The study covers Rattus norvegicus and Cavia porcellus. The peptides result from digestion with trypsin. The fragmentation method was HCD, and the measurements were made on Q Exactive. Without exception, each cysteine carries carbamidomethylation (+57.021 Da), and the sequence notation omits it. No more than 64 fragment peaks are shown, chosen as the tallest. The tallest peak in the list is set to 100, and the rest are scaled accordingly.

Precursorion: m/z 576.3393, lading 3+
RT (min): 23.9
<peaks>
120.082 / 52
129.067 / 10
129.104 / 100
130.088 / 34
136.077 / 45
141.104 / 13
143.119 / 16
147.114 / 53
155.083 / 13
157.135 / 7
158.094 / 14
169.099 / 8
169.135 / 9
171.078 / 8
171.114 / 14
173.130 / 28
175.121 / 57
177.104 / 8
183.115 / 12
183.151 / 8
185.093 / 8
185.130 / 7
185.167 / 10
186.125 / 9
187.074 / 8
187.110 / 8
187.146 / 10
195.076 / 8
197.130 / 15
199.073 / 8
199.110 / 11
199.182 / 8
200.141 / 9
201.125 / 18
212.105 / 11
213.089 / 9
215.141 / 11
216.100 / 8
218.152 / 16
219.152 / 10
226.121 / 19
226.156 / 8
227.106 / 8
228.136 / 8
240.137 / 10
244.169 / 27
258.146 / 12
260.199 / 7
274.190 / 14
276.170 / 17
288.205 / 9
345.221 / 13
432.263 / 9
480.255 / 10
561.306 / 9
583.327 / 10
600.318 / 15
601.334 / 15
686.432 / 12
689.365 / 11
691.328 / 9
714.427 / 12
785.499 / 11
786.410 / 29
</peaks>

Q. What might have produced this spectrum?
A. RTEITIVKPQESGLR
Est. probability: 0.99

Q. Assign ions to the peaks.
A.
| m/z | ion |
|---|---|
| 158.094 | y1-17 |
| 175.121 | y1 |
| 288.205 | y2 |
| 345.221 | y3 |
| 432.263 | y4 |
| 561.306 | y5 |
| 583.327 | b5-18 |
| 601.334 | b5 |
| 689.365 | y6 |
| 714.427 | b6 |
| 786.410 | y7 |

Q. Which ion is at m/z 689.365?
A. mz=689.365; ion=y6; description=the last 6 residues (QESGLR), charge 1+

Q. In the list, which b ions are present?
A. b5 and b6.

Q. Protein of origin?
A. Septin-9 (Septin9, Q9QZR6, Rattus norvegicus), residues 132 to 146; the same sequence is also encoded elsewhere (other genes: 1).

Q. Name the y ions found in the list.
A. y1, y2, y3, y4, y5, y6 and y7.